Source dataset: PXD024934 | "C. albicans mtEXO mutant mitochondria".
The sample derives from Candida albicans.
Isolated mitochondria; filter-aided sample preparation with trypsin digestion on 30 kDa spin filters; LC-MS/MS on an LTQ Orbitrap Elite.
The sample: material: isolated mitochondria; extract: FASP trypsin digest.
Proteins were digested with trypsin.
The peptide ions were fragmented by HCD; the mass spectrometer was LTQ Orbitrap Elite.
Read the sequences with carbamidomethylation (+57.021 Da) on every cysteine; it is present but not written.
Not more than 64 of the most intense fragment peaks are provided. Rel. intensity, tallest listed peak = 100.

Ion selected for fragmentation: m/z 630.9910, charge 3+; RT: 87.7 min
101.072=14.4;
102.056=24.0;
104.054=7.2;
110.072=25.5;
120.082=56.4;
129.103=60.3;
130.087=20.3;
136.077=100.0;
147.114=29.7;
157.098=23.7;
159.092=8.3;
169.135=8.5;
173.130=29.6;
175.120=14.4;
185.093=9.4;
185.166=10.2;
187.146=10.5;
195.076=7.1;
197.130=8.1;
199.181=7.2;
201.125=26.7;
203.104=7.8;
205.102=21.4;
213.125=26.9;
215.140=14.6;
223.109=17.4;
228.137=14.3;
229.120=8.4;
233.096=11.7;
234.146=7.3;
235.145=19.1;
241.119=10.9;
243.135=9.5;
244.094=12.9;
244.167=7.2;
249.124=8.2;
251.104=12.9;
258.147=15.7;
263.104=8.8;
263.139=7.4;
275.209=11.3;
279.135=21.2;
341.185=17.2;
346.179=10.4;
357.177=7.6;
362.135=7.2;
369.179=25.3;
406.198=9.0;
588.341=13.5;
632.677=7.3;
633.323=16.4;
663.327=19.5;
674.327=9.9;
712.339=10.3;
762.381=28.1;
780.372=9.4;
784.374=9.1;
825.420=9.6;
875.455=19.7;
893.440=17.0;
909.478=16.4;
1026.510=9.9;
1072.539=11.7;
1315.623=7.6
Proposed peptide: LSYVLNEYYLDQDKK, confident, 99%
Calculated monoisotopic mass: 1889.9411 Da
Precursor error: +5.3 ppm
Share of listed intensity explained: 36%
Bond coverage: 7 of 14
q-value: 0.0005
Organism: Candida albicans
Observed mass: 1889.951 Da
Stretches of unproven order: L1-S2, Y3-L5, N6-E7, Y9-L10, D11-D13
Fragment annotation: [(101.072, "Imm-Q"), (102.056, "Imm-E"), (129.103, "y1-H2O"), (130.087, "y1-NH3"), (136.077, "Imm-Y"), (147.114, "y1"), (173.130, "a2"), (201.125, "b2"), (275.209, "y2"), (346.179, "b3-H2O"), (357.177, "int LNE"), (633.323, "y5"), (909.478, "y7"), (1072.539, "y8"), (1315.623, "y10")]